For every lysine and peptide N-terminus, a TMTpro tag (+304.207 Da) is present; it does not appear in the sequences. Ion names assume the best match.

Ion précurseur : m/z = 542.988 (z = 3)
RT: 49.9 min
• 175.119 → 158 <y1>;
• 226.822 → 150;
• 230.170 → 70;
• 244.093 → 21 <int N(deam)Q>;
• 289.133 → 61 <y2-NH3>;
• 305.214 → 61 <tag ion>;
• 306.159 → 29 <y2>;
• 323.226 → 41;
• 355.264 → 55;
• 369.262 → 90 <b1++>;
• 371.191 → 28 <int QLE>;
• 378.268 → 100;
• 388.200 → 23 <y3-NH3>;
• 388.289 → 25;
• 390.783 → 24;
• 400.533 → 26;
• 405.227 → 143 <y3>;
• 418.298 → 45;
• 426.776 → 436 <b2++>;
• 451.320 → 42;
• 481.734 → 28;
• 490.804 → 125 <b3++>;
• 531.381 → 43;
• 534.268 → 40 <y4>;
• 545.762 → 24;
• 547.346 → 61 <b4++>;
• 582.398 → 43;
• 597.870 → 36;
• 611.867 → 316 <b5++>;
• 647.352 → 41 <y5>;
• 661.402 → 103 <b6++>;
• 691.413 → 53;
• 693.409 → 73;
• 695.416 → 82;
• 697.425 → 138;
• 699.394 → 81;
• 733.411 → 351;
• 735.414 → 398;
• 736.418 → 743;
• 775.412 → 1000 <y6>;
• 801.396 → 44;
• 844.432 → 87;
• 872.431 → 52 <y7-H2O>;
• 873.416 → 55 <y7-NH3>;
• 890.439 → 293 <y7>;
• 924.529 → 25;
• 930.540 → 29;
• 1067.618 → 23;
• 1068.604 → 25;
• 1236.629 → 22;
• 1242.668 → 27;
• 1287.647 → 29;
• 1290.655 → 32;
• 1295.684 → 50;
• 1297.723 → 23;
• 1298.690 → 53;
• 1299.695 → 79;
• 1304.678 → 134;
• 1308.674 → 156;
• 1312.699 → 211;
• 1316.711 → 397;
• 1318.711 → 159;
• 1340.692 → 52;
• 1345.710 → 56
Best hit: KN(deam)QLEVMR
Estimated confidence: 0.99
Mods: deamidation on N2 | Formula: C58[13C]14H125N15[15N]4O20S | Monoisotopic mass: 1625.9420 Da | Intensity explained: 42% | Order not shown by the fragments: none

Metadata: The protease used was trypsin. The mass spectrometer used for acquisition was Orbitrap Fusion Lumos.